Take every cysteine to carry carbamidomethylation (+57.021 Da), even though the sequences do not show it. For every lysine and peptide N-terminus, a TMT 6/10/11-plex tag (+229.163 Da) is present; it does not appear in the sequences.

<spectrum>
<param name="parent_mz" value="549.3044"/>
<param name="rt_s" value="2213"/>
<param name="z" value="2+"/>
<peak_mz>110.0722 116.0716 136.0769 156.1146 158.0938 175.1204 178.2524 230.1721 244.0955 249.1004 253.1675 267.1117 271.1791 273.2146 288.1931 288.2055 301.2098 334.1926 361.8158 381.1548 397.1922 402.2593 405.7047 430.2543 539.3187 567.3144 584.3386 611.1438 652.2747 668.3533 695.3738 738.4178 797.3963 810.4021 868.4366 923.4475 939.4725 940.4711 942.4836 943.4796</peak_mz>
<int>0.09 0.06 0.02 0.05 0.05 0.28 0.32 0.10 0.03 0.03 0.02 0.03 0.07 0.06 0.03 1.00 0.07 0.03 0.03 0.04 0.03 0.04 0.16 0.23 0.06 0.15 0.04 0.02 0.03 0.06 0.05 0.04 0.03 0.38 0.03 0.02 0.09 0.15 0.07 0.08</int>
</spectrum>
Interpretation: AEHQDIR - 0.99
Elemental formula: C43[13C]4H77N14[15N]O15
Calculated monoisotopic mass: 1096.5828 Da
Precursor error: +10.4 ppm
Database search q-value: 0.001
Protein match: Homoserine O-acetyltransferase (metAA, B8FWT4)
Species: Desulfitobacterium hafniense
Precursor neutral mass: 1096.594 Da
Peak labels: 175.1204 [y1]; 288.2055 [y2]; 668.3533 [y5]; 797.3963 [y6]; 301.2098 [b1]; 430.2543 [b2]; 567.3144 [b3]; 695.3738 [b4]; 810.4021 [b5]; 405.7047 [b5++]; 158.0938 [y1-NH3]; 271.1791 [y2-NH3]; 397.1922 [b5-NH3++]; 273.2146 [a1]; 402.2593 [a2]; 539.3187 [a3]; 244.0955 [internal QD]; 249.1004 [internal EH-H2O]; 267.1117 [internal EH]; 381.1548 [internal HQD]; 110.0722 [immonium H]; 230.1721 [intact tag]

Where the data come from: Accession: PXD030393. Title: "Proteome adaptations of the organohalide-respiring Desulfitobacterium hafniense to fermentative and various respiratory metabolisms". Taxon: Desulfitobacterium hafniense DCB-2. Experimental condition: strain: DCB-2; material: cells; extract: OFF-Gel peptide fraction; fraction: 05. enzyme=trypsin. Instrument and fragmentation method: Orbitrap Fusion Lumos, HCD.